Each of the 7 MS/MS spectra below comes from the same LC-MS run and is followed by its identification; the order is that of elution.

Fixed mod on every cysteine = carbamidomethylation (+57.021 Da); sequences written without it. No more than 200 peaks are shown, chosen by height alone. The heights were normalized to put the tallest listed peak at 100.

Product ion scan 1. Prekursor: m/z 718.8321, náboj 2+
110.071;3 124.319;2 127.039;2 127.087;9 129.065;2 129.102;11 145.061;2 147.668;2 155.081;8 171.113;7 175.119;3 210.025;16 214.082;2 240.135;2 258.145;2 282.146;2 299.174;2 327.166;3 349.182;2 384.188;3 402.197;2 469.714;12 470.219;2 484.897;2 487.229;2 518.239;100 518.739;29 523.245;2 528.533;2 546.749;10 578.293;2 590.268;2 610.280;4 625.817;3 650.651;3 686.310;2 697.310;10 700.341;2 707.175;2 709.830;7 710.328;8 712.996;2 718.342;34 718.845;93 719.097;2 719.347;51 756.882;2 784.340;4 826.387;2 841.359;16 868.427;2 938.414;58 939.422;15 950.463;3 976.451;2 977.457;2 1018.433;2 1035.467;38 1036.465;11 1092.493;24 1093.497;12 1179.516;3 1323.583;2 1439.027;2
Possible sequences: {"LGSSGPPGSSSSSSSR": "almost certain, 99%"}
Elemental formula: C55H93N19O26
Precursor mass error: -3.0 ppm
Bond coverage: 13 of 15
Residues whose order the peaks leave open: none
Fragment assignments:
internal-GP-CO: 127.087
internal-GS: 145.061
internal-GP: 155.081
b2: 171.113
y1: 175.119
b3-H2O: 240.135
b3: 258.145
b4-H2O: 327.166
y3: 349.182
b5-H2O: 384.188
b5: 402.197
y10²⁺: 469.714
y10²⁺ 13C: 470.219
y11²⁺: 518.239
y11²⁺ 13C: 518.739
y5: 523.245
y12²⁺: 546.749
b7-H2O: 578.293
y13²⁺: 590.268
y6: 610.280
y7: 697.310
prec-H2O²⁺: 709.830
prec-NH3²⁺: 710.328
y8: 784.340
y9: 841.359
y10: 938.414
y10 13C: 939.422
y11-NH3: 1018.433
y11: 1035.467
y11 13C: 1036.465
y12: 1092.493
y12 13C: 1093.497
y13: 1179.516
y15: 1323.583

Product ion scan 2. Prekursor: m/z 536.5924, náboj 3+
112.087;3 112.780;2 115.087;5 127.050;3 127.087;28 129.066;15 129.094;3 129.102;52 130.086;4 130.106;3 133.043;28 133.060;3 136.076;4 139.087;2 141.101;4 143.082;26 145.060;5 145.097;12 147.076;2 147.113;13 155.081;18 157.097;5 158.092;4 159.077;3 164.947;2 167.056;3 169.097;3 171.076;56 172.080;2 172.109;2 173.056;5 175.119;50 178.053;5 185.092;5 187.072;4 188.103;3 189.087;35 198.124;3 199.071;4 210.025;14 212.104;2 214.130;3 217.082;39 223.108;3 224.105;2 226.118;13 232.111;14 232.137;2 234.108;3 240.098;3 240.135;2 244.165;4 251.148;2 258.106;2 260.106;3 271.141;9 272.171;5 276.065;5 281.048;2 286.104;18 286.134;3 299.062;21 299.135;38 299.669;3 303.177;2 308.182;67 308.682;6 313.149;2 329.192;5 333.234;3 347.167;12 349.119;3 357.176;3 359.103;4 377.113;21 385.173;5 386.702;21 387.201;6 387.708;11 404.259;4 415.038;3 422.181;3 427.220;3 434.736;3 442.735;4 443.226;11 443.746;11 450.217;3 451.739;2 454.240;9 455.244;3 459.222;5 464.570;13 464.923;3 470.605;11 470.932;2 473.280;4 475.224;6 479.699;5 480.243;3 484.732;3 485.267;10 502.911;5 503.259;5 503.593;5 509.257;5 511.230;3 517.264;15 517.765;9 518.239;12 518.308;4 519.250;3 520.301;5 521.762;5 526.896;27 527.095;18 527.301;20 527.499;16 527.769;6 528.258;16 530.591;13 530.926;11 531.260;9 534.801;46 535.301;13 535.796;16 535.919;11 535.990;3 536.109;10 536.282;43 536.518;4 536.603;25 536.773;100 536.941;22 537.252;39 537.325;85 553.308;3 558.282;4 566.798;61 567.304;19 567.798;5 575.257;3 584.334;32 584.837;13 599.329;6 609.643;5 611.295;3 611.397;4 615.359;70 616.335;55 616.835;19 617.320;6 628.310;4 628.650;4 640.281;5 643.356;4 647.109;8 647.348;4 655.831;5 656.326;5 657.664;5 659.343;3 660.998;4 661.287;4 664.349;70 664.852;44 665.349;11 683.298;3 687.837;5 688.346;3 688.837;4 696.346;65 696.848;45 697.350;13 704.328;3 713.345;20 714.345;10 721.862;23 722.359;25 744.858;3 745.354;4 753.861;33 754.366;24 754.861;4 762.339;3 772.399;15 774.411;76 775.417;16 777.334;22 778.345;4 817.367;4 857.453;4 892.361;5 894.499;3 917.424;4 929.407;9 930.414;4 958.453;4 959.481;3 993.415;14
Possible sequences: {"TDCVVM[+15.9949]RDPNTKR": "almost certain, 99%"}
Elemental formula: C63H110N22O23S2
Precursor mass error: -0.1 ppm
Bond coverage: 10 of 12
Residues whose order the peaks leave open: R7-D8, T11-K12
Fragment assignments:
immonium R-NH3: 112.087
immonium C(cam): 133.043
y1-NH3: 158.092
y1: 175.119
a2: 189.087
b2-H2O: 199.071
b2: 217.082
y5-NH3²⁺: 299.669
y5²⁺: 308.182
y5²⁺ 13C: 308.682
internal-PNT: 313.149
a3: 349.119
b3-H2O: 359.103
b3: 377.113
y3: 404.259
y7-H2O²⁺: 434.736
y7²⁺: 443.746
y11³⁺: 464.570
y8-CH4SO²⁺: 485.267
y12³⁺: 502.911
y8²⁺: 517.264
y8²⁺ 13C: 517.765
internal-VM[+15.9949]RD: 518.239
y4: 518.308
prec-H2O³⁺: 530.591
prec-H2O³⁺ 13C: 530.926
prec-H2O³⁺ 13C2: 531.260
y9-CH4SO²⁺: 534.801
y9-CH4SO²⁺ 13C: 535.301
y9-NH3²⁺: 558.282
y9²⁺: 566.798
y9²⁺ 13C: 567.304
y10-CH4SO²⁺: 584.334
y10-CH4SO²⁺ 13C: 584.837
y5: 615.359
y10²⁺: 616.335
y10²⁺ 13C: 616.835
y11-CH4SO²⁺: 664.349
y11-CH4SO²⁺ 13C: 664.852
y11-CH4SO²⁺ 13C2: 665.349
y11-NH3²⁺: 687.837
y11²⁺: 696.346
y11²⁺ 13C: 696.848
y11²⁺ 13C2: 697.350
y12-CH4SO²⁺: 721.862
y12-CH4SO²⁺ 13C: 722.359
y12-H2O²⁺: 744.858
y12-NH3²⁺: 745.354
y12²⁺: 753.861
y12²⁺ 13C: 754.366
y12²⁺ 13C2: 754.861
b8: 993.415

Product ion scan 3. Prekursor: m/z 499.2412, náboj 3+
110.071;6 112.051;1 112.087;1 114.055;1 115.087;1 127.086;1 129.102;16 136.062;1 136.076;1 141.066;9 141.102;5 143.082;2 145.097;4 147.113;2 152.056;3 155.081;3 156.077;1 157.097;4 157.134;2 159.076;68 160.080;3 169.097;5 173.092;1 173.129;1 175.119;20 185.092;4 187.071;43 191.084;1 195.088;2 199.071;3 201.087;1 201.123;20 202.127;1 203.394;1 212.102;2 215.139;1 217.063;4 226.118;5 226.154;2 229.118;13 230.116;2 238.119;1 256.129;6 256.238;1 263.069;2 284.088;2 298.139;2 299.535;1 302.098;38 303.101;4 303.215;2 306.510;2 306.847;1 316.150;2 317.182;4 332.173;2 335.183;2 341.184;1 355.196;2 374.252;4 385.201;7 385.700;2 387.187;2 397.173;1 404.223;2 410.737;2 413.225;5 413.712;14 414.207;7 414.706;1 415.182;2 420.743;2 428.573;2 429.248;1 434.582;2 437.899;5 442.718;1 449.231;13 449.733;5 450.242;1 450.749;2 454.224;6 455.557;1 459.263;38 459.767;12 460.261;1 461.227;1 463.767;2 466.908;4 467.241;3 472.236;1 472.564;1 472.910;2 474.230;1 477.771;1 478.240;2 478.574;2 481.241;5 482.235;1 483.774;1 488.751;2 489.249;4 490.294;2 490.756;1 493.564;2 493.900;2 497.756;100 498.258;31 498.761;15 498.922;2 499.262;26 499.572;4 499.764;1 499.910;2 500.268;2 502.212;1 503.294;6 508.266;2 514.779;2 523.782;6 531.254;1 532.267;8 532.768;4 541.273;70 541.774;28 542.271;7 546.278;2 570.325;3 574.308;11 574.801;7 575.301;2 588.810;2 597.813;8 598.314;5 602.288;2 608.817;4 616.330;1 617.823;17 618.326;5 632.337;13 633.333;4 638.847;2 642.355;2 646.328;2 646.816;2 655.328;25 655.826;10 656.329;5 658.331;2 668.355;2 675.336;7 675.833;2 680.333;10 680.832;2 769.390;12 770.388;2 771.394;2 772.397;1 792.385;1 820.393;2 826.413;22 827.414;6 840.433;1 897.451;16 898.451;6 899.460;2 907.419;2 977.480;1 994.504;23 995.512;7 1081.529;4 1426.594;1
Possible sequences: {"DADLSPAGHEEAKR": "almost certain, 99%"}
Elemental formula: C61H98N20O24
Precursor mass error: -3.0 ppm
Bond coverage: 12 of 13
Residues whose order the peaks leave open: D1-A2
Fragment assignments:
immonium H: 110.071
immonium R-NH3: 112.087
internal-PA-CO: 141.102
internal-SP-CO: 157.097
a2: 159.076
a2 13C: 160.080
internal-PA: 169.097
internal-EA-CO: 173.092
internal-LS-CO: 173.129
y1: 175.119
internal-SP: 185.092
b2: 187.071
internal-GH: 195.088
internal-EA: 201.087
internal-LS: 201.123
internal-LS 13C: 202.127
internal-PAG: 226.118
internal-DL: 229.118
internal-SPA-H2O: 238.119
internal-SPA: 256.129
b3-H2O: 284.088
internal-DLS-H2O: 298.139
b3: 302.098
b3 13C: 303.101
y2: 303.215
internal-DLS: 316.150
y3: 374.252
y6²⁺: 385.201
y6²⁺ 13C: 385.700
a4: 387.187
b4-H2O: 397.173
y7²⁺: 413.712
b4: 415.182
y8²⁺: 449.231
y8²⁺ 13C: 449.733
y9-H2O²⁺: 488.751
y9-NH3²⁺: 489.249
prec-NH3³⁺: 493.564
prec-NH3³⁺ 13C: 493.900
b5: 502.212
y4: 503.294
y10-H2O²⁺: 532.267
y10-H2O²⁺ 13C: 532.768
y10²⁺: 541.273
y10²⁺ 13C: 541.774
y10²⁺ 13C2: 542.271
y11-H2O²⁺: 588.810
y11²⁺: 597.813
y11²⁺ 13C: 598.314
y5: 632.337
y12-H2O²⁺: 646.328
y12-NH3²⁺: 646.816
y12²⁺: 655.328
y12²⁺ 13C: 655.826
y12²⁺ 13C2: 656.329
y6: 769.390
y6 13C: 770.388
y7: 826.413
y7 13C: 827.414
y8: 897.451
y8 13C: 898.451
y8 13C2: 899.460
y9-NH3: 977.480
y9: 994.504
y9 13C: 995.512
y10: 1081.529

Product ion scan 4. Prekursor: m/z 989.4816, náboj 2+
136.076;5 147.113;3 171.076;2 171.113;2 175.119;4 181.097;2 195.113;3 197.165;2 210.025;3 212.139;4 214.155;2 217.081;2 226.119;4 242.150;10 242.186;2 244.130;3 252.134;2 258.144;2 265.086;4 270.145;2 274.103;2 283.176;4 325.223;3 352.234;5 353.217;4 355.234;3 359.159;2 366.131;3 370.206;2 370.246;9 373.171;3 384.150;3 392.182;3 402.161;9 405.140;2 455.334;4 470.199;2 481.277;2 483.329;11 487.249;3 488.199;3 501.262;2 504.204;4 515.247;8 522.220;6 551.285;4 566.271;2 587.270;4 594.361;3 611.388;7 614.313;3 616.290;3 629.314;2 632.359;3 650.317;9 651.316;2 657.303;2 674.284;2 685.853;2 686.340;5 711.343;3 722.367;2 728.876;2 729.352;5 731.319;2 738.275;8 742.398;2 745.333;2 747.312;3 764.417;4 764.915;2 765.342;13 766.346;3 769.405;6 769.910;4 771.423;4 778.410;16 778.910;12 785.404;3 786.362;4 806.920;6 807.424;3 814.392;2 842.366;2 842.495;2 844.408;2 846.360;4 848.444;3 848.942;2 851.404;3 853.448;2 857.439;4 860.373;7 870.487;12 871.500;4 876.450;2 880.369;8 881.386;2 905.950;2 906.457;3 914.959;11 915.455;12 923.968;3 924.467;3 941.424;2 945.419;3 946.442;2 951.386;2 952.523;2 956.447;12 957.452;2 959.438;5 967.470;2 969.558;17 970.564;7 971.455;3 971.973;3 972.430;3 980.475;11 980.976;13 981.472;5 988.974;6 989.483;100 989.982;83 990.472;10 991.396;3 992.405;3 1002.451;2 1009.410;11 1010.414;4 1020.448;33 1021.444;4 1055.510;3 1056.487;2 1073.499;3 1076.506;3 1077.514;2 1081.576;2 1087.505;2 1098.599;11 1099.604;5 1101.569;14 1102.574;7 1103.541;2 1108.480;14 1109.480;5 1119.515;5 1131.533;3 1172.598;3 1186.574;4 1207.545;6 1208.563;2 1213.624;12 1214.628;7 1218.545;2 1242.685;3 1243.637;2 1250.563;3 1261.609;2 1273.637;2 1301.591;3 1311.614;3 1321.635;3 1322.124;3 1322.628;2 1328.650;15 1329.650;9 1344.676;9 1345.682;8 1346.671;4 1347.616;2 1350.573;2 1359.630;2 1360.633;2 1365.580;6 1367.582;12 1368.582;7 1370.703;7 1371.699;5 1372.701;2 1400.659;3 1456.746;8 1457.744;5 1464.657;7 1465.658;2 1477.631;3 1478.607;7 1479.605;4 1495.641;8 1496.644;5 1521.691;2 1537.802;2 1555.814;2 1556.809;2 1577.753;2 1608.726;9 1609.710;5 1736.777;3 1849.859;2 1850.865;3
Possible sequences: {"KLQIQCVVEDDKVGTDM": "almost certain, 99%"}
Elemental formula: C82H140N22O30S2
Precursor mass error: -3.1 ppm
Bond coverage: 16 of 16
Residues whose order the peaks leave open: none
Fragment assignments:
internal-LQ-CO: 214.155
internal-TD: 217.081
internal-LQ: 242.150
b2: 242.186
internal-DK: 244.130
internal-VGT: 258.144
y2: 265.086
internal-GTD: 274.103
b3-H2O: 352.234
b3-NH3: 353.217
internal-LQI: 355.234
internal-DDK: 359.159
y3: 366.131
internal-QIQ: 370.206
b3: 370.246
internal-VGTD: 373.171
y4-H2O: 405.140
a4: 455.334
b4: 483.329
internal-EDDK: 488.199
y5: 522.220
b5-NH3: 594.361
b5: 611.388
y6: 650.317
y6 13C: 651.316
b12²⁺: 728.876
y7: 765.342
y7 13C: 766.346
b13-H2O²⁺: 769.405
b13-H2O²⁺ 13C: 769.910
b6: 771.423
b13²⁺: 778.410
b13²⁺ 13C: 778.910
b14²⁺: 806.920
b14²⁺ 13C: 807.424
a7: 842.495
b15-H2O²⁺: 848.444
b15-H2O²⁺ 13C: 848.942
b15²⁺: 857.439
b7: 870.487
y8: 880.369
b16-H2O²⁺: 905.950
b16-H2O²⁺ 13C: 906.457
b16²⁺: 914.959
b16²⁺ 13C: 915.455
b8-NH3: 952.523
b8: 969.558
b8 13C: 970.564
prec-H2O²⁺: 980.475
prec-H2O²⁺ 13C: 980.976
prec-H2O²⁺ 13C2: 981.472
prec²⁺: 989.483
prec²⁺ 13C: 989.982
y9-H2O: 991.396
y9-H2O 13C: 992.405
y9: 1009.410
y9 13C: 1010.414
b9-NH3: 1081.576
b9: 1098.599
b9 13C: 1099.604
y10: 1108.480
y10 13C: 1109.480
y11: 1207.545
b10: 1213.624
b10 13C: 1214.628
b11-NH3: 1311.614
b11: 1328.650
b11 13C: 1329.650
y12: 1367.582
y12 13C: 1368.582
b12: 1456.746
b12 13C: 1457.744
y13-H2O: 1477.631
y13-NH3: 1478.607
y13-NH3 13C: 1479.605
y13: 1495.641
y13 13C: 1496.644
b13-H2O: 1537.802
b13: 1555.814
b13 13C: 1556.809
y14: 1608.726
y15: 1736.777
y16: 1849.859
y16 13C: 1850.865
Probably mixed in: SGDAAIVDMVPGKPM[+15.9949]CVES [z=2] - b5 402.161, b6 515.247, b7 614.313, y6 738.275, y9 1020.448, y10 1119.515, y11 1250.563, y12 1365.580, y13 1464.657

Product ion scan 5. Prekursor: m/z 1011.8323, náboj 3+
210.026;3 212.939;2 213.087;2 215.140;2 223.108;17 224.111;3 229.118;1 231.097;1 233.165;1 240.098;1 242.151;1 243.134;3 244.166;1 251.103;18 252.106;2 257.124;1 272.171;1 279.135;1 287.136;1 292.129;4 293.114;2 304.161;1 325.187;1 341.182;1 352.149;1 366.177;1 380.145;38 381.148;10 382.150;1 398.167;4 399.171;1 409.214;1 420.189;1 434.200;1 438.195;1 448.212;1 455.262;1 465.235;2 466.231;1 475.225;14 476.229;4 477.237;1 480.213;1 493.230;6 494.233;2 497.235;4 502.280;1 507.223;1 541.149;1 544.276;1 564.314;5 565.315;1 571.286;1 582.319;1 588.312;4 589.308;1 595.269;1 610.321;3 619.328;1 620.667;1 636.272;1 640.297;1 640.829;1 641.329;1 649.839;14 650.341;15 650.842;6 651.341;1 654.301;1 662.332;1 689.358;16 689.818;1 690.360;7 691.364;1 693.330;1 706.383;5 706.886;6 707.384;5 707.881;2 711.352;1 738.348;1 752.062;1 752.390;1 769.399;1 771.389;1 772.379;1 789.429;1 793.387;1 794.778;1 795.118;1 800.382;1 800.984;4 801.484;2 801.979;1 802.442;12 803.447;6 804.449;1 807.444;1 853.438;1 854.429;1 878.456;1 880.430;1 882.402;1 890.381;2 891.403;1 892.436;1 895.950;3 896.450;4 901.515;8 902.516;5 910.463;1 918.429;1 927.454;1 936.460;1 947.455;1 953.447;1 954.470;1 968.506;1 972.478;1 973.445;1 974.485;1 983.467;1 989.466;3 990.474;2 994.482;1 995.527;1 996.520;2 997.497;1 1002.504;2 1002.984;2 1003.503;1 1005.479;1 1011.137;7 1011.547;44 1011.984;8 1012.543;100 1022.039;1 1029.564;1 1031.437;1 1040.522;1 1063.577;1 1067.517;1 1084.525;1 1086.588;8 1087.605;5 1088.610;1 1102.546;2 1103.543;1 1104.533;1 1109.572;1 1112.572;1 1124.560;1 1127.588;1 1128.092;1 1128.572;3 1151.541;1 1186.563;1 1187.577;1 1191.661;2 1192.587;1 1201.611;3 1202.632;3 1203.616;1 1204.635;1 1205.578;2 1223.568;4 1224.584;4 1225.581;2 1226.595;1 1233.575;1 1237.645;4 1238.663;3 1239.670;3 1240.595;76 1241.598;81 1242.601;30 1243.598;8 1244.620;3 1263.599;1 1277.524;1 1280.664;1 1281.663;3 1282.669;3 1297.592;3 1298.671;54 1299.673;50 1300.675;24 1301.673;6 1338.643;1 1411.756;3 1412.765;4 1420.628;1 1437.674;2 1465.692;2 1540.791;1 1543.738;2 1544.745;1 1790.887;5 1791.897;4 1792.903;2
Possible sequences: {"MVRAAASSSPERSYELPDGQVITIGNER": "highly likely, 90%"}
Elemental formula: C127H209N39O45S
Precursor mass error: -7.7 ppm
Bond coverage: 13 of 27
Residues whose order the peaks leave open: M1-R12, S13-Y14, G25-N26, E27-R28
Fragment assignments:
y2-NH3: 287.136
y2: 304.161
internal-SYE: 380.145
internal-SYE 13C: 381.148
internal-SYE 13C2: 382.150
internal-PDGQ: 398.167
internal-PDGQ 13C: 399.171
y4: 475.225
y4 13C: 476.229
y4 13C2: 477.237
internal-SYEL: 493.230
internal-SYEL 13C: 494.233
internal-PDGQV: 497.235
y5-NH3: 571.286
b6-H2O: 582.319
y5: 588.312
internal-PDGQVI: 610.321
y12-H2O²⁺: 640.829
y12-NH3²⁺: 641.329
y12²⁺: 649.839
y12²⁺ 13C: 650.341
y12²⁺ 13C2: 650.842
y12²⁺ 13C3: 651.341
y6: 689.358
y6 13C: 690.360
y6 13C2: 691.364
y13²⁺: 706.383
y13²⁺ 13C: 706.886
y13²⁺ 13C2: 707.384
y13²⁺ 13C3: 707.881
b14-H2O²⁺: 738.348
y7: 802.442
y7 13C: 803.447
y7 13C2: 804.449
y16²⁺: 895.950
y16²⁺ 13C: 896.450
y8: 901.515
y8 13C: 902.516
b19²⁺: 1002.984
y9: 1029.564
y10: 1086.588
y11: 1201.611
y23-NH3²⁺: 1244.620
y12-H2O: 1280.664
y12-NH3: 1281.663
y12-NH3 13C: 1282.669
y12: 1298.671
y12 13C: 1299.673
y12 13C2: 1300.675
y12 13C3: 1301.673
y13: 1411.756
y13 13C: 1412.765
y14: 1540.791
y16: 1790.887
y16 13C: 1791.897
y16 13C2: 1792.903

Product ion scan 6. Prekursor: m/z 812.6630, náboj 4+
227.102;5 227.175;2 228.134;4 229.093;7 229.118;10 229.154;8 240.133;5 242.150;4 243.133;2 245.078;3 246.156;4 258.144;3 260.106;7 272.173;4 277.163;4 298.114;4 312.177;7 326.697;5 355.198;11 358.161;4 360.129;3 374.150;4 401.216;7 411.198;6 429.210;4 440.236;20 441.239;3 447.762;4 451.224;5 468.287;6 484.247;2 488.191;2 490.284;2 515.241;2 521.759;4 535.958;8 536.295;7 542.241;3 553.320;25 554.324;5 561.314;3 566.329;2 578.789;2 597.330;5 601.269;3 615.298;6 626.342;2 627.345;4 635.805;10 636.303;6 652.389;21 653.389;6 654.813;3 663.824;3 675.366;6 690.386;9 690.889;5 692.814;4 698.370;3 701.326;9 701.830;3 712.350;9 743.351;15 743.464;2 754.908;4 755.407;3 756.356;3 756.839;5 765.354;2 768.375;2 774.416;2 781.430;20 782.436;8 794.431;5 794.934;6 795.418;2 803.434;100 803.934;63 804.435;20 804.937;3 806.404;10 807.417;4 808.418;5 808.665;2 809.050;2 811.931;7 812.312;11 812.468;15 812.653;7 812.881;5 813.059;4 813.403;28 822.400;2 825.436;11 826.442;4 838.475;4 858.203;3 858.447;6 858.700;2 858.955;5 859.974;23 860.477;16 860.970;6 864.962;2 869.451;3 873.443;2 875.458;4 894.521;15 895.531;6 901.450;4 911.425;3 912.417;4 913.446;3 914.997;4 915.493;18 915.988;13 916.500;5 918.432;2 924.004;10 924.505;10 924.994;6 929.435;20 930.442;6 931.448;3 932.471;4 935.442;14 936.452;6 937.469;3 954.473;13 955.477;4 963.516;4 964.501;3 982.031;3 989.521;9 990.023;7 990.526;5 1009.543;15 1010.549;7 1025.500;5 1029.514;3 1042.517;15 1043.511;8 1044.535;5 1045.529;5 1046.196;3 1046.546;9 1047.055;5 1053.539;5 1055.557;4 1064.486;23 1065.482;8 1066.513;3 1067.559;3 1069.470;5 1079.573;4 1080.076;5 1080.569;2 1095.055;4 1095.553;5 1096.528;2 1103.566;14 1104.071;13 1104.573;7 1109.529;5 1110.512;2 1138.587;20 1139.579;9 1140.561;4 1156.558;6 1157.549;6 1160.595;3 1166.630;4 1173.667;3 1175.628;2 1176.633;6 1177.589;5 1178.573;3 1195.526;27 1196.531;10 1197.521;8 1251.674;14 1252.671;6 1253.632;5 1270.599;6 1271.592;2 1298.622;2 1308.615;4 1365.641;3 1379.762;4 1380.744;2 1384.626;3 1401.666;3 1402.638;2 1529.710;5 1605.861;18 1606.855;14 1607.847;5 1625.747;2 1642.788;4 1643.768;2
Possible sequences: {"IDEKEQWLNNMQIPEKLEDLEVIQHR": "almost certain, 99%"}
Elemental formula: C142H227N39O46S
Precursor mass error: -3.5 ppm
Bond coverage: 23 of 25
Residues whose order the peaks leave open: K4-E5, H25-R26
Fragment assignments:
internal-PE: 227.102
internal-LN: 228.134
internal-NN: 229.093
b2: 229.118
internal-EK-H2O: 240.133
internal-QI: 242.150
internal-LE: 243.133
internal-DE: 245.078
internal-EK: 258.144
internal-MQ: 260.106
y4²⁺: 277.163
y2: 312.177
y5²⁺: 326.697
internal-PEK: 355.198
b3: 358.161
internal-NMQ: 374.150
y3: 440.236
y3 13C: 441.239
y7²⁺: 447.762
internal-NNMQ: 488.191
b8²⁺: 521.759
y13³⁺: 535.958
y13³⁺ 13C: 536.295
y4: 553.320
y4 13C: 554.324
b9²⁺: 578.789
b5: 615.298
y10²⁺: 626.342
b10²⁺: 635.805
b10²⁺ 13C: 636.303
y5: 652.389
y5 13C: 653.389
y11²⁺: 690.386
y11²⁺ 13C: 690.889
b11-NH3²⁺: 692.814
b11²⁺: 701.326
b11²⁺ 13C: 701.830
internal-PEKLED: 712.350
b6: 743.351
y12²⁺: 754.908
y12²⁺ 13C: 755.407
b12-H2O²⁺: 756.356
b12-NH3²⁺: 756.839
b12²⁺: 765.354
y6: 781.430
y6 13C: 782.436
y13-H2O²⁺: 794.431
y13-H2O²⁺ 13C: 794.934
y13²⁺: 803.434
y13²⁺ 13C: 803.934
y13²⁺ 13C2: 804.435
y13²⁺ 13C3: 804.937
y14²⁺: 859.974
y14²⁺ 13C: 860.477
y7: 894.521
y7 13C: 895.531
b7-H2O: 911.425
b7-NH3: 912.417
y15-H2O²⁺: 914.997
y15-NH3²⁺: 915.493
y15-NH3²⁺ 13C: 915.988
y15²⁺: 924.004
y15²⁺ 13C: 924.505
b7: 929.435
b7 13C: 930.442
b7 13C2: 931.448
y16²⁺: 989.521
y16²⁺ 13C: 990.023
y16²⁺ 13C2: 990.526
y8: 1009.543
y8 13C: 1010.549
b8-NH3: 1025.500
b8: 1042.517
b8 13C: 1043.511
y25³⁺: 1045.529
y17²⁺: 1046.546
y17²⁺ 13C: 1047.055
y18-NH3²⁺: 1095.055
y18-NH3²⁺ 13C: 1095.553
y18²⁺: 1103.566
y18²⁺ 13C: 1104.071
y18²⁺ 13C2: 1104.573
y9: 1138.587
b9: 1156.558
y10: 1251.674
y10 13C: 1252.671
b10: 1270.599
b10 13C: 1271.592
b21²⁺: 1298.622
y11: 1379.762
b11-NH3: 1384.626
b12: 1529.710
y13: 1605.861
y13 13C: 1606.855
y13 13C2: 1607.847
b13-NH3: 1625.747
b13: 1642.788

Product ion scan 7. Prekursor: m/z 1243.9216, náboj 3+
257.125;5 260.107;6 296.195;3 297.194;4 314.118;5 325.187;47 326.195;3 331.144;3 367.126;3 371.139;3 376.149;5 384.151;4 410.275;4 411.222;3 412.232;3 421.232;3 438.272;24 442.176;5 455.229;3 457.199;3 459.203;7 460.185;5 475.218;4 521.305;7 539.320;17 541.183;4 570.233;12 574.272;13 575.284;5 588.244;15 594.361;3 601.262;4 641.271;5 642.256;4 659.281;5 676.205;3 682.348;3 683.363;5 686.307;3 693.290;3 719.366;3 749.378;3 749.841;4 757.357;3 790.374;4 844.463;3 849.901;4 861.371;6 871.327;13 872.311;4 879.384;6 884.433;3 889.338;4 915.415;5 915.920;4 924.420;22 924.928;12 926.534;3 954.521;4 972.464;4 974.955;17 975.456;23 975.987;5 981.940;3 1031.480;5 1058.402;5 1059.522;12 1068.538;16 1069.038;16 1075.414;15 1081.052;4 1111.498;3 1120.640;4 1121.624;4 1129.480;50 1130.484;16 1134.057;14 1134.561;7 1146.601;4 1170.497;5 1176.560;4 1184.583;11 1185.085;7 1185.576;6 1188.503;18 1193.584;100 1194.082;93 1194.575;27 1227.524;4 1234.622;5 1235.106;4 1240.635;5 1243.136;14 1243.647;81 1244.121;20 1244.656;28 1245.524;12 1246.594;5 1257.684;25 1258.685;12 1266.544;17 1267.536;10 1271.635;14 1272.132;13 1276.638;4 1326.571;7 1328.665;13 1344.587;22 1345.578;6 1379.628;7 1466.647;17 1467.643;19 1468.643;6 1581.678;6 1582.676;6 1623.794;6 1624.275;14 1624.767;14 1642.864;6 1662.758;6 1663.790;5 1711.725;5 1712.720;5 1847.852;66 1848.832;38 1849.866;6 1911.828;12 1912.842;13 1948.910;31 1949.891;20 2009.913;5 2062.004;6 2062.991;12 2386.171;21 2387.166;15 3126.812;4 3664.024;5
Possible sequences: {"EAMQQADDWLGVPQVITPEEIIHPDVDEHSVMT": "almost certain, 99%"}
Elemental formula: C162H249N41O56S2
Precursor mass error: +2.4 ppm
Bond coverage: 16 of 32
Residues whose order the peaks leave open: E1-Q4, P13-V15, P18-I21, P24-D25, V26-E28, H29-T33
Fragment assignments:
internal-QQ: 257.125
internal-MQ: 260.107
b3-H2O: 314.118
internal-VPQ: 325.187
internal-AMQ: 331.144
internal-PQVI: 438.272
b4-H2O: 442.176
y8²⁺: 459.203
b4: 460.185
internal-PQVIT: 539.320
b5-H2O: 570.233
y5: 574.272
b5: 588.244
b6-H2O: 641.271
b6-NH3: 642.256
b6: 659.281
internal-PDVDEH: 693.290
b8-H2O: 871.327
b8-NH3: 872.311
b8: 889.338
y16-H2O²⁺: 915.415
y16-H2O²⁺ 13C: 915.920
y16²⁺: 924.420
y16²⁺ 13C: 924.928
y17²⁺: 974.955
y17²⁺ 13C: 975.456
y18²⁺: 1031.480
b9-NH3: 1058.402
b9: 1075.414
y10: 1129.480
y10 13C: 1130.484
b10-H2O: 1170.497
y21-H2O²⁺: 1184.583
y21-H2O²⁺ 13C: 1185.085
b10: 1188.503
y21²⁺: 1193.584
y21²⁺ 13C: 1194.082
y21²⁺ 13C2: 1194.575
b11-H2O: 1227.524
y22-NH3²⁺: 1234.622
b11: 1245.524
y11: 1266.544
y23²⁺: 1271.635
y23²⁺ 13C: 1272.132
b12-H2O: 1326.571
b12: 1344.587
y12: 1379.628
y16: 1847.852
y17: 1948.910
y18: 2062.004
y18 13C: 2062.991
y21: 2386.171
y21 13C: 2387.166

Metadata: Species: Homo sapiens. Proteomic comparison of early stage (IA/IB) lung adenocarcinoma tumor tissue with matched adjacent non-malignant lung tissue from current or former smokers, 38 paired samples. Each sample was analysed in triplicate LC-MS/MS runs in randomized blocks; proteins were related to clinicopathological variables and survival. Conditions of this sample: material: lung tissue; clinical group: lung adenocarcinoma tumor; method: nanoLC-MS/MS, Q Exactive Plus, data-dependent, label-free. Method used for fragmentation: HCD.